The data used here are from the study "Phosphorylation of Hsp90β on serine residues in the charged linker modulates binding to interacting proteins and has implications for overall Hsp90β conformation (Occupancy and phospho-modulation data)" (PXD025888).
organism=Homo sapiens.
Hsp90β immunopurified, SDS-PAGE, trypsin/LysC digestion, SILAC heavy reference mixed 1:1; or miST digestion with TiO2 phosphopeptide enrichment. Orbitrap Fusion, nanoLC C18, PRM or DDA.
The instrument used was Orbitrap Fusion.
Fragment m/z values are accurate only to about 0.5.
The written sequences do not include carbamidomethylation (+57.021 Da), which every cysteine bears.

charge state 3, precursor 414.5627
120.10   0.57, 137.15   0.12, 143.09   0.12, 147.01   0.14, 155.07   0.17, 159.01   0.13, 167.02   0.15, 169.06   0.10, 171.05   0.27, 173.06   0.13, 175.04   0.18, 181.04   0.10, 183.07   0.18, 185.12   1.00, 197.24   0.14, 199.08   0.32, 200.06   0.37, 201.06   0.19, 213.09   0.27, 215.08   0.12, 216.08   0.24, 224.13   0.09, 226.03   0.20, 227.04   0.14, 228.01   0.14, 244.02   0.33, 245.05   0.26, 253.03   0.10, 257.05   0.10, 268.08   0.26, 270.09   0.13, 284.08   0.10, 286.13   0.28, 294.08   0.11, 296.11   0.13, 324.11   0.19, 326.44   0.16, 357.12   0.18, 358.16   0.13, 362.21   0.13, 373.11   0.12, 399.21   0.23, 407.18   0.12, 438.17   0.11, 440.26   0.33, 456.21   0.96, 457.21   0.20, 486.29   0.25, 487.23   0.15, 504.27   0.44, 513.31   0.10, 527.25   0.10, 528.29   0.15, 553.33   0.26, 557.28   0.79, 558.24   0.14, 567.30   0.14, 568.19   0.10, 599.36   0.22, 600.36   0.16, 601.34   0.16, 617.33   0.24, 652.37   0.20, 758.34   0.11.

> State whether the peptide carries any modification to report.
Yes. Modification list: a heavy SILAC label on R12.

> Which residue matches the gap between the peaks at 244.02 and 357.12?
Measured gap 113.10 versus residue mass 113.08: a match to leucine or isoleucine (L/I).

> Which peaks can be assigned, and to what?
185.12	y1 +R[Label:13C(6)15N(4)]
286.13	y2 +T
399.21	y3 +L
200.06	y3^2+
456.21	y4 +G
557.28	y5 +T
244.02	b2 +NE
357.12	b3 +L
268.08	y2-18
226.03	b2-18
216.08	a2
457.21	y4 isotope
558.24	y5 isotope

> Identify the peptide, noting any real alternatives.
#1 NELSGALTGLTR[Label:13C(6)15N(4)] (confidence 0.99)

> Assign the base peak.
The ion at m/z 185.12 is y1, corresponding to the last residue (R), charge 1+.

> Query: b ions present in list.
b2 and b3.